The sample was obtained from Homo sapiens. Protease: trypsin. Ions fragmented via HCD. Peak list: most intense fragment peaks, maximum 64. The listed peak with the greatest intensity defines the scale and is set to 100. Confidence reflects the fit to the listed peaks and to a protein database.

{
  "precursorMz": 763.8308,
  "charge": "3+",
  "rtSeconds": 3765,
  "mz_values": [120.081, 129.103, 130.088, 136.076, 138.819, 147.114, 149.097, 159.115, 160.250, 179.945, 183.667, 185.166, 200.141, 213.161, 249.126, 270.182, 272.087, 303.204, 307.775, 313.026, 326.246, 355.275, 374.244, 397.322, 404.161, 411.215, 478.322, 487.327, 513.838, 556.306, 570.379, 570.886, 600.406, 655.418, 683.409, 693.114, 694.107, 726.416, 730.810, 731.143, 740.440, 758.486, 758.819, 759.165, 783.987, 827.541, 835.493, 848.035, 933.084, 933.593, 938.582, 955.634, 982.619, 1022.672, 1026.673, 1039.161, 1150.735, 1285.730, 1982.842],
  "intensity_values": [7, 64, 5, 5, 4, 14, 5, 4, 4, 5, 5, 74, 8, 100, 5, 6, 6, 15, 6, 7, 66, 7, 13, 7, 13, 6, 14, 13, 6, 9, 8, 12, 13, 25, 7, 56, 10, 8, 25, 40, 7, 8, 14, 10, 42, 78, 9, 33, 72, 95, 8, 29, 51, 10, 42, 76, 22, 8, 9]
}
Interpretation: VLLVGLKGLGAEIAKNLILAGVK 99%
Modified residues: none; Molecular formula: C107H193N27O27; Matched intensity: 84%; Cleavages seen: 15 of 22; Protein: SUMO-activating enzyme subunit 1 (SAE1, Q9UBE0); Protein positions: 39-61
Peak annotations:
213.161 b2
933.593 y19(2+) M+1
827.541 y8
1039.161 y21(2+)
185.166 a2
933.084 y19(2+)
326.246 b3
129.103 y1-18
693.114 y21(3+)
982.619 y20(2+)
783.987 y16(2+)
1026.673 y10
731.143 y22(3+) M+1
848.035 y17(2+)
955.634 y9
730.810 y22(3+)
655.418 y20(3+)
1150.735 b12
303.204 y3
478.322 y9(2+)
147.114 y1
600.406 y6
487.327 y5
374.244 y4
570.886 y11(2+) M+1
200.141 internal AK
570.379 y11(2+)
513.838 y10(2+)
270.182 internal LVG
130.088 y1-17